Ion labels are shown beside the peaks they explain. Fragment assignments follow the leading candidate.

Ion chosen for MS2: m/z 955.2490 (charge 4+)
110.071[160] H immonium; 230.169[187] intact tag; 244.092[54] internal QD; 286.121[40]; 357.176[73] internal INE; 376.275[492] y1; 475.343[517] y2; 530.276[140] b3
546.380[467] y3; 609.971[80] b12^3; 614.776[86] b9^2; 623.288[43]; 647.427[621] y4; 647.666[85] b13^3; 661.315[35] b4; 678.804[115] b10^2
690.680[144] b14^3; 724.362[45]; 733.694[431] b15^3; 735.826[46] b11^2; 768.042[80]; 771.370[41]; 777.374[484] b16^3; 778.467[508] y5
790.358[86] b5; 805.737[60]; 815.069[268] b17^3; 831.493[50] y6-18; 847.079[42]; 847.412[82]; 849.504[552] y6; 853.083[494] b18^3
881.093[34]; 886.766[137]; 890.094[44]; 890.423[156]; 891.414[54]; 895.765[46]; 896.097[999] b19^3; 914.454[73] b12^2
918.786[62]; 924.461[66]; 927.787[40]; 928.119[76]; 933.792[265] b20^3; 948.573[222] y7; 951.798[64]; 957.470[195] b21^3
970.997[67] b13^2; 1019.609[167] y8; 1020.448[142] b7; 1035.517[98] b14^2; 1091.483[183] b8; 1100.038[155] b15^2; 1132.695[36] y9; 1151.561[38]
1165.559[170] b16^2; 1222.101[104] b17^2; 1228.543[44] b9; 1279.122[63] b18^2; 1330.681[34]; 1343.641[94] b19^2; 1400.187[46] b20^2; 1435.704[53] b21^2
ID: (+229.16)-GQDMETEAHQNK(+229.16)LEEMINELAVAMTAVK(+229.16) - 0.99
PTMs: a TMT 6/10/11-plex tag on the N-terminus, a TMT 6/10/11-plex tag on K12 and a TMT 6/10/11-plex tag on K28
Molecular formula: C154[13C]12H276N39[15N]3O53S3
Mass error: +0.0 ppm
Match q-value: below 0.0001
Protein: Transmembrane emp24 domain-containing protein 2 (Tmed2, Q9R0Q3)
Residues: 118-145
Protein's organism: Mus musculus

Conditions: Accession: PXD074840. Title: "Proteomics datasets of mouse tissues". The biological source of the sample is Mus musculus. The sample: strain: C57BL/6N; sex: male and female mixed in TMT set. For digestion, trypsin was used. Instrument: Orbitrap Exploris 240; fragmentation: HCD.